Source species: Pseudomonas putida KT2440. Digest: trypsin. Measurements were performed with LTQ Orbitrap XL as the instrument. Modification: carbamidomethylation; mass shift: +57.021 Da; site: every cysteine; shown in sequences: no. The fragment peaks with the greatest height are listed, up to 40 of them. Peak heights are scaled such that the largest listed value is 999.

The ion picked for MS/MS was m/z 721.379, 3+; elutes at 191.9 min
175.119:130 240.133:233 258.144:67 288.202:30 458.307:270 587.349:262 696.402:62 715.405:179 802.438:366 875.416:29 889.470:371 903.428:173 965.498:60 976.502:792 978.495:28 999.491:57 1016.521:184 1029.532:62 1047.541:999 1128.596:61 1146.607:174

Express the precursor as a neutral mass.
2161.115 Da; that is (m/z − 1.00728) times 3.

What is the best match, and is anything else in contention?
GSIFNQAGQLVASSSQEGLIR
Certainty: almost certain, 99%

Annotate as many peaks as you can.
* 1047.541 = y10
* 976.502 = y9
* 889.470 = y8
* 802.438 = y7
* 458.307 = y4
* 587.349 = y5
* 240.133 = b3-18
* 1016.521 = b10
* 715.405 = y6
* 1146.607 = y11
* 903.428 = b9
* 175.119 = y1
* 258.144 = b3
* 1029.532 = y10-18
* 1128.596 = y11-18
* 999.491 = b10-17
* 288.202 = y2

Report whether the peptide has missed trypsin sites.
Missed cleavages: none.

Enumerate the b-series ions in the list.
b3, b9 and b10.

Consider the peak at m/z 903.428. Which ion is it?
You are looking at b9 at m/z 903.428, which corresponds to the first 9 residues (GSIFNQAGQ), charge 1+.